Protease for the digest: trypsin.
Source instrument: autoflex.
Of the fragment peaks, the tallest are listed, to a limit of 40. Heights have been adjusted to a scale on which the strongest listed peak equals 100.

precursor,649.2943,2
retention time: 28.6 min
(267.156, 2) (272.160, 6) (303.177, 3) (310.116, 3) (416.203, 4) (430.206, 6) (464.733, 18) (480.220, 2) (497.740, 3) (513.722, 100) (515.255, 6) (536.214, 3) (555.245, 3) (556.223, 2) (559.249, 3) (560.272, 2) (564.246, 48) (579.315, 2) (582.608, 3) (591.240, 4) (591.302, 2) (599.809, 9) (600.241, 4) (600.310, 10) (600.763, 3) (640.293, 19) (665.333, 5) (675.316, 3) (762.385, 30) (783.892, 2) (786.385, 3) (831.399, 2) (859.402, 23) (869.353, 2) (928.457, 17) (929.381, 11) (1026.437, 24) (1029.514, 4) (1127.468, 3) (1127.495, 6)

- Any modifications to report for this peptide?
  Yes, as follows: phosphorylation on S5.

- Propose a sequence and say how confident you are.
  1. AVTPS[Phospho]PSFQQR (99%)

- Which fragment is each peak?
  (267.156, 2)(?) (272.160, 6)(b3) (303.177, 3)(y2) (310.116, 3)(?) (416.203, 4)(y7-H3PO4(2+)) (430.206, 6)(?) (464.733, 18)(y8-H3PO4(2+)) (480.220, 2)(?) (497.740, 3)(?) (513.722, 100)(y8(2+)) (515.255, 6)(y9-H3PO4(2+)) (536.214, 3)(b5) (555.245, 3)(y9-H2O(2+)) (556.223, 2)(?) (559.249, 3)(?) (560.272, 2)(?) (564.246, 48)(y9(2+)) (579.315, 2)(?) (582.608, 3)(?) (591.240, 4)(?) (591.302, 2)(?) (599.809, 9)(?) (600.241, 4)(?) (600.310, 10)(precursor-H3PO4(2+)) (600.763, 3)(?) (640.293, 19)(precursor-H2O(2+)) (665.333, 5)(y5) (675.316, 3)(?) (762.385, 30)(y6) (783.892, 2)(?) (786.385, 3)(?) (831.399, 2)(y7-H3PO4) (859.402, 23)(?) (869.353, 2)(?) (928.457, 17)(y8-H3PO4) (929.381, 11)(y7) (1026.437, 24)(y8) (1029.514, 4)(y9-H3PO4) (1127.468, 3)(?) (1127.495, 6)(y9)

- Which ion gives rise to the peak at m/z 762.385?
  The signal at m/z 762.385 is annotated y6: the last 6 residues (PSFQQR), charge 1+.

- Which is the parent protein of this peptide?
  DCC-interacting protein 13-alpha (APPL1, Q9UKG1), residues 397 to 407.